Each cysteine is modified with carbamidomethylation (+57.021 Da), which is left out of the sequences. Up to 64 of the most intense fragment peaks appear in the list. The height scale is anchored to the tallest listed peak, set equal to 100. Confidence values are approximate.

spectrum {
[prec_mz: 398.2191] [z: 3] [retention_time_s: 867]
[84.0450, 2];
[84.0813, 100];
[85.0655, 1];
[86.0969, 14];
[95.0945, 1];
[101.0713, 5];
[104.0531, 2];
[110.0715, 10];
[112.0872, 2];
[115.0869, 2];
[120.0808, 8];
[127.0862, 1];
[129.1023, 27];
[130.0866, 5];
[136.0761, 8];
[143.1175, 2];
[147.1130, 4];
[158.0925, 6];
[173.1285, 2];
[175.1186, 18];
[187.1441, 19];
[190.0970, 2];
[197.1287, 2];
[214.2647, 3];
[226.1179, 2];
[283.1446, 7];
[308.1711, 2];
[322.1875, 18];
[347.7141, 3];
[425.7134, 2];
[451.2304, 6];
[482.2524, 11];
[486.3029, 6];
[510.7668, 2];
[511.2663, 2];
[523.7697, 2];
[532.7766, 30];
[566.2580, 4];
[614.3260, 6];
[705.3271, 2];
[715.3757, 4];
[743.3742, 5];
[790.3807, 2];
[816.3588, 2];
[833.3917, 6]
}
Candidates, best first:
#1 KTIQRDEFR - 99%
Modifications: none; Formula: C51H85N17O16; Precursor error: -0.5 ppm; Cleavages seen: 7 of 8; Order not shown by the fragments: Q4-R5
Fragment matches:
84.0813  Imm-K-NH3
532.7766  y8++
322.1875  y2+
175.1186  y1+
86.0969  Imm-L/I
482.2524  y7++
120.0808  Imm-F
833.3917  y6-NH3+
451.2304  y3+
158.0925  y1-NH3+
101.0713  Imm-Q
566.2580  y4+
112.0872  Imm-R-NH3
425.7134  y6++
705.3271  y5-NH3+
84.0450  Imm-E-H2O
226.1179  y3++
523.7697  y8-H2O++

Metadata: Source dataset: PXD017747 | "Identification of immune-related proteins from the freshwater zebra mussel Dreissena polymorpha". Organism(s): Dreissena polymorpha. The protease here was trypsin. The mass spectrometer was Q Exactive HF.